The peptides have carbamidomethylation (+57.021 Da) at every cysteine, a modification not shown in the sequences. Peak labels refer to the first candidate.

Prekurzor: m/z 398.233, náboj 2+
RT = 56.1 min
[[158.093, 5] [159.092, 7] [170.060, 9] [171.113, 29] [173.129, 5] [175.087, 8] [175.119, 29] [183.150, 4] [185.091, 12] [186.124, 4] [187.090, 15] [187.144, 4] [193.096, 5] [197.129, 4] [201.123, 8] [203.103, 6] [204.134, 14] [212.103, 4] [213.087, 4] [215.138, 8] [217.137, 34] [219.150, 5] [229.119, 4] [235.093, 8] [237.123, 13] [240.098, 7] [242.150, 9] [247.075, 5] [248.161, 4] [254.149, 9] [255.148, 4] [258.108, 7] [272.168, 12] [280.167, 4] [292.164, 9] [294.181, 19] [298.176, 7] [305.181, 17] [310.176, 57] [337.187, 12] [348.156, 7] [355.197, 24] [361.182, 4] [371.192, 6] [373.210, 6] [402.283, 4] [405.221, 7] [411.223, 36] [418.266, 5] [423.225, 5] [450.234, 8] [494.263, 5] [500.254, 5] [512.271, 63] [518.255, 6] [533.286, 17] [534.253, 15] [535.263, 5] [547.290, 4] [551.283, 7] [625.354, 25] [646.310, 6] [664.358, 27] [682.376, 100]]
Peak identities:
310.176  y2
411.223  y3
512.271  y4
625.354  y5
682.376  y6
171.113  b2
292.164  y2-H2O
494.263  y4-H2O
185.091  internal TT-H2O
187.144  internal IT-CO
197.129  internal IT-H2O
203.103  internal TT
215.138  internal IT
373.210  internal GITT
Candidates, best first:
  LGITTYK (secure, 99%)
Molecular formula: C37H62N8O11; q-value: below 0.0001; Protein: Pyruvate ferredoxin/flavodoxin oxidoreductase family protein (SPO1873, Q5LS95); Residues: 306-312; Observed mass: 794.451 Da; Order not fixed by the main ion series: Y6-K7

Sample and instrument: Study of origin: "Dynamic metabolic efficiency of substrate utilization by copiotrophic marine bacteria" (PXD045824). The study covers Alteromonas macleodii and Ruegeria pomeroyi DSS-3. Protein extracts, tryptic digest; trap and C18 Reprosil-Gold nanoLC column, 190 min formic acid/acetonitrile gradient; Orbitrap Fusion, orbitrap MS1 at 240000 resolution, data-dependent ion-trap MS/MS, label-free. Sample details: strain: DSS-3; material: cells; medium: acetate. Protein digestion was performed with trypsin. Note that the instrument was Orbitrap Fusion.